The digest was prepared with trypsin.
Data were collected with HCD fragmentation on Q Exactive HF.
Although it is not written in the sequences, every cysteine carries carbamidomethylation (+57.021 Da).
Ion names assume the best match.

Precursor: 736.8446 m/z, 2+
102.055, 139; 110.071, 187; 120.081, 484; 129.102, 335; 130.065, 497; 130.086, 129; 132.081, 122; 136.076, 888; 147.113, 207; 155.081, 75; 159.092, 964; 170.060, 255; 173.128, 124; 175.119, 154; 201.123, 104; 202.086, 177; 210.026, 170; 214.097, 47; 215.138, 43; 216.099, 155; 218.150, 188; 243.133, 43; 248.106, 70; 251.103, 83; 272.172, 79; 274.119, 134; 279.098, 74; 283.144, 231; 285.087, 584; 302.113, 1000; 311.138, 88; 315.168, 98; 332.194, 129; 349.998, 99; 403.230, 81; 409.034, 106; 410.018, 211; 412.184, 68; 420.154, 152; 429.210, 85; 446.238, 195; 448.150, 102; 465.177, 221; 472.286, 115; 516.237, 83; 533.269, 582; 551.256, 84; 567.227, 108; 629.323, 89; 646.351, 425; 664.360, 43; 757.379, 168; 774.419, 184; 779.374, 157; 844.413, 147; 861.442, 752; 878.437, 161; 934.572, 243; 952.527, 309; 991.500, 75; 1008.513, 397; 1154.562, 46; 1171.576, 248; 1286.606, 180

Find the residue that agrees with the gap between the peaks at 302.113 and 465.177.
The match is tyrosine (Y): gap 163.064, residue mass 163.063.

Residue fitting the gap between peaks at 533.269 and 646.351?
Here the gap is 113.082, a match for leucine or isoleucine (L/I) with its residue mass of 113.084.

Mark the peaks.
120.081 = immonium F, 129.102 = y1-H2O, 130.086 = y1-NH3, 136.076 = immonium Y, 147.113 = y1, 159.092 = immonium W, 201.123 = y2-NH3, 216.099 = int SQ, 218.150 = y2, 251.103 = int DY-CO, 274.119 = a2, 279.098 = int DY, 283.144 = int YF-CO, 302.113 = b2, 311.138 = int YF, 315.168 = y3-NH3, 332.194 = y3, 429.210 = y4-NH3, 446.238 = y4, 465.177 = b3, 516.237 = y5-NH3, 533.269 = y5, 629.323 = y6-NH3, 646.351 = y6, 757.379 = y7-NH3, 774.419 = y7, 844.413 = y8-NH3, 861.442 = y8, 1008.513 = y9, 1171.576 = y10, 1286.606 = y11

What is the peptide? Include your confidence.
1) WDYFSQLSNNAK: very high

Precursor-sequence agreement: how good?
Error +1.0 ppm vs. calculated m/z 736.8439.

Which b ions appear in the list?
b2 and b3.